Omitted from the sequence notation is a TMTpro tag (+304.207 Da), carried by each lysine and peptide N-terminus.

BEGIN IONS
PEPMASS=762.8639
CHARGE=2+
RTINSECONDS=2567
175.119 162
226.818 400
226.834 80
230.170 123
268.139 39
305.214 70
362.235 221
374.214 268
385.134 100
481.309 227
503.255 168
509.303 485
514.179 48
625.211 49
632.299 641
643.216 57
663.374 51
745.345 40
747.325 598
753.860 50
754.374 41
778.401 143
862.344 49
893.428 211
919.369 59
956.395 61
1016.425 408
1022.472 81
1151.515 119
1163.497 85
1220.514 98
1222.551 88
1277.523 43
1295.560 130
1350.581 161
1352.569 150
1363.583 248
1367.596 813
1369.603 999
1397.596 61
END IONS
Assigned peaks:
y5	632.30
y6	747.33
b2	509.30
y9	1016.43
y3	374.21
a2	481.31
b1	362.24
b6	893.43
y4	503.26
y1	175.12
b5	778.40
b8	1151.52
internal-PGDD	385.13
b9	1222.55
y10	1163.50
b7	1022.47
cleaved tag	305.21
y8	919.37
internal-PGDDEE	643.22
b4	663.37
precursor-H2O++	753.86
y7	862.34
internal-PGDDE	514.18
Candidate: GFPGDDEEAQR (0.99)
PTMs: only the fixed ones
Molecular formula: C58[13C]7H98N16[15N]2O24
Backbone bonds with an ion: 10 of 10
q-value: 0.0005
Measured neutral mass: 1523.713 Da

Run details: Peptides were generated by digestion with trypsin. Instrument | Orbitrap Fusion Lumos.